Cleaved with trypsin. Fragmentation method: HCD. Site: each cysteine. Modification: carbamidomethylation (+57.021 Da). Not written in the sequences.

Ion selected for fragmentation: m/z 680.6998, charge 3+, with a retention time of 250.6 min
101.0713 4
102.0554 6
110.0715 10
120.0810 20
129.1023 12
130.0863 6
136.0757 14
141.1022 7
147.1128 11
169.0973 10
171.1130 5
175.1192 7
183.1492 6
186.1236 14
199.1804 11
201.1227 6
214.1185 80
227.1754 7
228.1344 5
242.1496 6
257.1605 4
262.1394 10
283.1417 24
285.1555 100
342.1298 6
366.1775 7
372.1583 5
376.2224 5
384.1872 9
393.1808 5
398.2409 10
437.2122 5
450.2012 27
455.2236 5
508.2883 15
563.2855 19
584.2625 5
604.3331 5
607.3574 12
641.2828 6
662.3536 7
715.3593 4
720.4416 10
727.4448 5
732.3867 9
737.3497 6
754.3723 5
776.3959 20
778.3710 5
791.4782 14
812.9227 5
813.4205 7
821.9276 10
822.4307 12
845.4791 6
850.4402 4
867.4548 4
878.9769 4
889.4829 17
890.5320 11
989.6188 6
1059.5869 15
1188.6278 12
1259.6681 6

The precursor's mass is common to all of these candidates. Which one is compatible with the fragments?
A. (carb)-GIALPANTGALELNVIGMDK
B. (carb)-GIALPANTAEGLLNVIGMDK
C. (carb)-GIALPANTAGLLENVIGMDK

(carb)-GIALPANTAEGLLNVIGMDK, labeled B. The counts of b and y ions that match are 13 for A, 15 for B and 13 for C.

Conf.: almost certain
Labelled peaks:
  102.0554 imm E
  129.1023 y1-H2O
  130.0863 y1-NH3
  141.1022 int PA-CO
  147.1128 y1
  169.0973 int PA
  171.1130 int GL
  186.1236 a2
  199.1804 int LL-CO
  214.1185 b2
  227.1754 int LL
  228.1344 int LN
  257.1605 a3
  262.1394 y2
  283.1417 int PAN
  285.1555 b3
  384.1872 int PANT
  393.1808 y3
  398.2409 b4
  450.2012 y4
  455.2236 int PANTA
  563.2855 y5
  662.3536 y6
  776.3959 y7
  812.9227 y16-H2O++
  813.4205 y16-NH3++
  821.9276 y16++
  822.4307 y16++ iso1
  889.4829 y8
  1059.5869 y10
  1188.6278 y11
  1259.6681 y12